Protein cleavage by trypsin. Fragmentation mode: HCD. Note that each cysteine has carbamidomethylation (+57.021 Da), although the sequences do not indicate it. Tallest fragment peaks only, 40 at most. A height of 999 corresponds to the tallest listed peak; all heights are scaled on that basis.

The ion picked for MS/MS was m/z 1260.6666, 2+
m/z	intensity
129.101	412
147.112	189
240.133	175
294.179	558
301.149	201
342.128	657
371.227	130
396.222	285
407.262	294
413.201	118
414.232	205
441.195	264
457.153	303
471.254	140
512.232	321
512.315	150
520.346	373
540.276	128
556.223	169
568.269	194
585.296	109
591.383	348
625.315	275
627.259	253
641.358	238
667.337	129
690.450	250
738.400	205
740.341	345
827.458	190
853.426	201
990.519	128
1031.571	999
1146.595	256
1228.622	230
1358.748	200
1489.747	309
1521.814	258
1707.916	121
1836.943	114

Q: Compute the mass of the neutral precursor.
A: The m/z less the proton mass (1.00728), all multiplied by 2, is 2519.319 Da.

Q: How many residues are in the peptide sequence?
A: It has 22 residues.

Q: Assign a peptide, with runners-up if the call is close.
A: (+43.01)-EKLGNVESVYVIDPEDVALLFK [confident, 99%]

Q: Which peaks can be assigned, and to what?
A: 1031.57 (y9) | 342.13 (int DPE) | 294.18 (y2) | 129.10 (y1-H2O) | 520.35 (y4) | 591.38 (y5) | 512.23 (int PEDVA) | 1489.75 (b13) | 457.15 (int DPED) | 407.26 (y3) | 396.22 (b3-H2O) | 625.32 (int PEDVAL) | 441.20 (int PEDV) | 1521.81 (y13) | 1146.60 (y10) | 690.45 (y6) | 414.23 (b3) | 301.15 (b2) | 1358.75 (y12) | 568.27 (b5-NH3) | 147.11 (y1) | 471.25 (b4) | 667.34 (b6-NH3) | 1707.92 (y15) | 1836.94 (y16) | 585.30 (b5)

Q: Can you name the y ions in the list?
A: y1, y2, y3, y4, y5, y6, y9, y10, y12, y13, y15 and y16.

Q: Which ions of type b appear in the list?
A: b2, b3, b4, b5 and b13.